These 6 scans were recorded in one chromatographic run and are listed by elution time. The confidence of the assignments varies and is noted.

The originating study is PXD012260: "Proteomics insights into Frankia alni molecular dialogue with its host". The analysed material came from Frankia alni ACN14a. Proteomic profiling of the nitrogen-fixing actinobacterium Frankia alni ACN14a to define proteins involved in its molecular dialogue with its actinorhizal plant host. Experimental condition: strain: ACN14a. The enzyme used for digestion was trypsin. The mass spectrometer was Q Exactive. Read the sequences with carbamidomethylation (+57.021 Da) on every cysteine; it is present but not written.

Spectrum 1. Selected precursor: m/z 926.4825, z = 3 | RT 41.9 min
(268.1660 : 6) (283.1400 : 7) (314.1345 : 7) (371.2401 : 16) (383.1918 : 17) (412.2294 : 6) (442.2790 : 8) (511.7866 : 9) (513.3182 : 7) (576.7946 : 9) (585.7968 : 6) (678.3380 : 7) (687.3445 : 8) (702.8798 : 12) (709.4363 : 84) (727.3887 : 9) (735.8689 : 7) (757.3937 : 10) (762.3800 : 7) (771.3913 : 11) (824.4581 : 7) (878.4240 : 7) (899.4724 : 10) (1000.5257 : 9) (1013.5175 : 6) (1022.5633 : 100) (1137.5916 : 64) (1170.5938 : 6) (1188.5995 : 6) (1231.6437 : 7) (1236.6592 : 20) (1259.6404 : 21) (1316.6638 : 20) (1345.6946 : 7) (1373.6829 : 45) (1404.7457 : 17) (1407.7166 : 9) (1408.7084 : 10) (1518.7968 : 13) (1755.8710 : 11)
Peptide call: PSARPFATATSTAGGPAVDPTDPVAAPVR (prob. 98%)
Annotated peaks:
* 371.2401 = y3+
* 442.2790 = y4+
* 513.3182 = y5+
* 709.4363 = y7+
* 824.4581 = y8+
* 1022.5633 = y10+
* 511.7866 = y10++
* 1137.5916 = y11+
* 1236.6592 = y12+
* 1404.7457 = y14+
* 702.8798 = y14++
* 1518.7968 = y16+
* 412.2294 = b4+
* 727.3887 = b7+
* 899.4724 = b9+
* 1000.5257 = b10+
* 1188.5995 = b12+
* 1259.6404 = b13+
* 1316.6638 = b14+
* 1373.6829 = b15+
* 687.3445 = b15++
* 735.8689 = b16++
* 771.3913 = b17++
* 1755.8710 = b19+
* 1170.5938 = b12-H2O+
* 585.7968 = b12-H2O++
* 678.3380 = b15-H2O++
* 762.3800 = b17-H2O++
* 1231.6437 = a13+
* 1345.6946 = a15+
* 268.1660 = int PAV
* 283.1400 = int AGGP
* 314.1345 = int DPT
* 383.1918 = int PAVD

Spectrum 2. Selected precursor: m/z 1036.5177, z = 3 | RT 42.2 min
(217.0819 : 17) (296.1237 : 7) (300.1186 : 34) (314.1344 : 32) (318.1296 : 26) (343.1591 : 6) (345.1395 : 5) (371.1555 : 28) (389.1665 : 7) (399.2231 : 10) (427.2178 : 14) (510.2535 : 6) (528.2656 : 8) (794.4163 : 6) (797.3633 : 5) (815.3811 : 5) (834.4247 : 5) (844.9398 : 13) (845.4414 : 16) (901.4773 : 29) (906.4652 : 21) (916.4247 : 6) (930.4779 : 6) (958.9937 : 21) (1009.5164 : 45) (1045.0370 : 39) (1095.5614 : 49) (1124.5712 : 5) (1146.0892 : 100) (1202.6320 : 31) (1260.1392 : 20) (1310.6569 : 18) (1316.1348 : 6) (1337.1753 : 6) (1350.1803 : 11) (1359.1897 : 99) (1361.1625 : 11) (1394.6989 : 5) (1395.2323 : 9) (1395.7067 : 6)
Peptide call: TDTAPTDITTATDITTATGAATGTGRGPAATAR picked at isotope +2 (prob. 90%)
Annotated peaks:
* 794.4163 = y18++
* 844.9398 = y19++
* 901.4773 = y20++
* 958.9937 = y21++
* 1009.5164 = y22++
* 1045.0370 = y23++
* 1095.5614 = y24++
* 1146.0892 = y25++
* 1202.6320 = y26++
* 1260.1392 = y27++
* 1310.6569 = y28++
* 1359.1897 = y29++
* 1394.6989 = y30++
* 217.0819 = b2+
* 318.1296 = b3+
* 389.1665 = b4+
* 815.3811 = b8+
* 916.4247 = b9+
* 1350.1803 = y29-H2O++
* 300.1186 = b3-H2O+
* 371.1555 = b4-H2O+
* 797.3633 = b8-H2O+
* 296.1237 = int PTD-H2O
* 314.1344 = int PTD
* 427.2178 = int PTDI
* 528.2656 = int PTDIT
* 845.4414 = y19++ M+1

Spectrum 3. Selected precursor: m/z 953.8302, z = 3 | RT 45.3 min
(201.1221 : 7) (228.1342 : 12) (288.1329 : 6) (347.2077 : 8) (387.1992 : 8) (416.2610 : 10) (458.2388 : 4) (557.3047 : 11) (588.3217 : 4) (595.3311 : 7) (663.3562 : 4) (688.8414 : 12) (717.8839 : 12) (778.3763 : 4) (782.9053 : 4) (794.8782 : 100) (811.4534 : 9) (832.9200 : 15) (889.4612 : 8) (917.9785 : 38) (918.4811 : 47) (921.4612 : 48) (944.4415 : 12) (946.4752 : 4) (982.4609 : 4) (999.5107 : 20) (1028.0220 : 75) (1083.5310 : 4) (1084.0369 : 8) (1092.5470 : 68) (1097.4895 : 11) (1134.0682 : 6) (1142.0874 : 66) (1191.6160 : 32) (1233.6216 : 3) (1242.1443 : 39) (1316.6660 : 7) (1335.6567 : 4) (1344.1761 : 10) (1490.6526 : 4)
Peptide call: GIGFTVVEGYGLTETSAPAAANRPHSVR picked at isotope +2 (prob. 99%)
Annotated peaks:
* 595.3311 = y5+
* 588.3217 = y11++
* 717.8839 = y14++
* 832.9200 = y16++
* 889.4612 = y17++
* 917.9785 = y18++
* 999.5107 = y19++
* 1028.0220 = y20++
* 1092.5470 = y21++
* 1142.0874 = y22++
* 1191.6160 = y23++
* 1242.1443 = y24++
* 1344.1761 = y26++
* 228.1342 = b3+
* 1316.6660 = y13-NH3+
* 1083.5310 = y21-H2O++
* 1084.0369 = y21-NH3++
* 1233.6216 = y24-NH3++
* 1335.6567 = y26-NH3++
* 458.2388 = b5-H2O+
* 557.3047 = b6-H2O+
* 201.1221 = int TV
* 918.4811 = y18++ M+1

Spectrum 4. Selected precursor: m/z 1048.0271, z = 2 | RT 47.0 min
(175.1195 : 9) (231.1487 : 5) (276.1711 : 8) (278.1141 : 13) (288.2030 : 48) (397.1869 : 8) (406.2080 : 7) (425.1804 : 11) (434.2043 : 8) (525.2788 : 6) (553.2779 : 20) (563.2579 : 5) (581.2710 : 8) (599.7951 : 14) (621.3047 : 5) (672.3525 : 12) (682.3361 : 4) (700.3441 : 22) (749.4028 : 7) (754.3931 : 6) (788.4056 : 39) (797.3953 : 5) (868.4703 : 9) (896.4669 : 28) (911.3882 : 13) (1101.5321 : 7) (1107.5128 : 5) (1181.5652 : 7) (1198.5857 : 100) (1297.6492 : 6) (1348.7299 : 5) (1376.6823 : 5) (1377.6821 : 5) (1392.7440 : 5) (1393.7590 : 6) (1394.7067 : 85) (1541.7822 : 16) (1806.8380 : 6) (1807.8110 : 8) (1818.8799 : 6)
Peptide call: FKGGYFPVPPTDHFTDLR picked at isotope +1 (prob. 99%)
Annotated peaks:
* 175.1195 = y1+
* 288.2030 = y2+
* 788.4056 = y6+
* 1101.5321 = y9+
* 1198.5857 = y10+
* 599.7951 = y10++
* 1297.6492 = y11+
* 1394.7067 = y12+
* 1541.7822 = y13+
* 1818.8799 = y16+
* 276.1711 = b2+
* 553.2779 = b5+
* 700.3441 = b6+
* 797.3953 = b7+
* 896.4669 = b8+
* 1806.8380 = b16+
* 1181.5652 = y10-NH3+
* 1376.6823 = y12-H2O+
* 1377.6821 = y12-NH3+
* 682.3361 = b6-H2O+
* 525.2788 = a5+
* 672.3525 = a6+
* 868.4703 = a8+
* 278.1141 = int GGY
* 406.2080 = int KGGY
* 425.1804 = int GGYF

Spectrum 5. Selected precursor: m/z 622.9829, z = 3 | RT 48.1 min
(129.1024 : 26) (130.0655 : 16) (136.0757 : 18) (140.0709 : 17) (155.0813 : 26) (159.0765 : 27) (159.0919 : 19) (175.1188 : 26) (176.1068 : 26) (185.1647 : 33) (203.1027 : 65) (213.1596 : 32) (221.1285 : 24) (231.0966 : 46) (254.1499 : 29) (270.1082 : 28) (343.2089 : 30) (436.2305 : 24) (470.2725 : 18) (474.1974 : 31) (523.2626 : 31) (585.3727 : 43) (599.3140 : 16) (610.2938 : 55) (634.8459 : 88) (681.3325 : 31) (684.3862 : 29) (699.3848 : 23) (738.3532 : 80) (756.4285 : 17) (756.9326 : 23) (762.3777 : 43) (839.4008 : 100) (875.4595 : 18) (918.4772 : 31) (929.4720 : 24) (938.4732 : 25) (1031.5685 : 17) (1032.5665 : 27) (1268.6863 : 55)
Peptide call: no confident match

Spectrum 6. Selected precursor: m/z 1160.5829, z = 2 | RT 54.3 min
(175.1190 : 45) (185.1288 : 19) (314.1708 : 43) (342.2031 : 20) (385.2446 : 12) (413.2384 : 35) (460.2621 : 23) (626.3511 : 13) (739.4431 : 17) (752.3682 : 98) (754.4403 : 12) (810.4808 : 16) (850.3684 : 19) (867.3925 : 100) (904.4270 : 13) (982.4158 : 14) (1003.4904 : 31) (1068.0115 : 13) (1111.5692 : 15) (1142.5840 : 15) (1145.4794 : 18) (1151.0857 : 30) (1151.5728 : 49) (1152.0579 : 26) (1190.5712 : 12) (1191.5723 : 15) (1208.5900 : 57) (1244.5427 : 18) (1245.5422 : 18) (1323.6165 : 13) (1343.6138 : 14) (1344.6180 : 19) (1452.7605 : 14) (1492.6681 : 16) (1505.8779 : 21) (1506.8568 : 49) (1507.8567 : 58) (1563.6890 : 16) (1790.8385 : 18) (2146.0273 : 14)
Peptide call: LAEVVGGLAGEDLLDDYERER picked at isotope +1 (prob. 99%)
Annotated peaks:
* 175.1190 = y1+
* 460.2621 = y3+
* 752.3682 = y5+
* 867.3925 = y6+
* 982.4158 = y7+
* 1208.5900 = y9+
* 1323.6165 = y10+
* 904.4270 = y16++
* 1003.4904 = y18++
* 1068.0115 = y19++
* 185.1288 = b2+
* 314.1708 = b3+
* 413.2384 = b4+
* 626.3511 = b7+
* 739.4431 = b8+
* 810.4808 = b9+
* 1111.5692 = b12+
* 1452.7605 = b15+
* 850.3684 = y6-NH3+
* 1190.5712 = y9-H2O+
* 1191.5723 = y9-NH3+
* 1492.6681 = y12-NH3+
* 1563.6890 = y13-NH3+
* 1790.8385 = y16-NH3+
* 385.2446 = a4+
* 1151.0857 = prec-H2O++
* 1151.5728 = prec-NH3++
* 342.2031 = int DLL